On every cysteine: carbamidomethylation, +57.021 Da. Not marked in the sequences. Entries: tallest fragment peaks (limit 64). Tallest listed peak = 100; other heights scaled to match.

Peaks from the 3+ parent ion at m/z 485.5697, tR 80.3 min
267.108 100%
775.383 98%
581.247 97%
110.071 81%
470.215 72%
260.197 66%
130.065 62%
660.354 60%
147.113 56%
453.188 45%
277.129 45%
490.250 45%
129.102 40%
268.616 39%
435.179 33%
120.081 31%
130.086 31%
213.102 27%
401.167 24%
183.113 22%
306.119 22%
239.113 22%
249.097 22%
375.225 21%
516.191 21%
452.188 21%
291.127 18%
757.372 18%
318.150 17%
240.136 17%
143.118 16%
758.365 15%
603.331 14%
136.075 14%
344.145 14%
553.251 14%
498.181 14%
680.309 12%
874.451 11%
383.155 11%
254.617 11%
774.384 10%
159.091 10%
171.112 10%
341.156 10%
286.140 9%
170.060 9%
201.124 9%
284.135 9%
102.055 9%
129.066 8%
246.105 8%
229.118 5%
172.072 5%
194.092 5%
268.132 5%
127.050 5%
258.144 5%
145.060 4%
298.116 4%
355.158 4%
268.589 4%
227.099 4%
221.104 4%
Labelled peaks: 102.06 -> immonium E, 110.07 -> immonium H, 129.10 -> y1-18, 130.09 -> y1-17, 143.12 -> int(GL-28), 147.11 -> y1, 159.09 -> immonium W, 171.11 -> int(GL), 201.12 -> int(LD-28), 227.10 -> b3^2+, 229.12 -> int(LD), 239.11 -> a2, 249.10 -> b2-18, 260.20 -> y2, 267.11 -> b2, 286.14 -> int(N(+0.98)GL), 291.13 -> b4^2+, 344.15 -> int(LDD), 375.23 -> y3, 401.17 -> int(N(+0.98)GLD), 435.18 -> b3-18, 453.19 -> b3, 490.25 -> y4, 553.25 -> a4, 581.25 -> b4, 603.33 -> y5, 660.35 -> y6, 680.31 -> b5, 757.37 -> y7-18, 775.38 -> y7, 874.45 -> y8
Rank 1: HEWQVN(+0.98)GLDDIK
Confidence: 99%
Alternative assignments: nothing close
PTMs: deamidation on N6 | Formula: C64H95N17O22 | Calculated monoisotopic mass: 1453.6838 Da | Precursor mass error: +2.4 ppm | Explained intensity: 65% | Source protein: Cofilin-2 (CFL2, Q9Y281) | Protein's organism: Homo sapiens | Neutral mass: 1453.687 Da

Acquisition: The sample comes from Homo sapiens. Recorded for this sample: method: Q Exactive, LC-MS/MS. The digest was prepared with trypsin. The spectra were recorded with HCD fragmentation.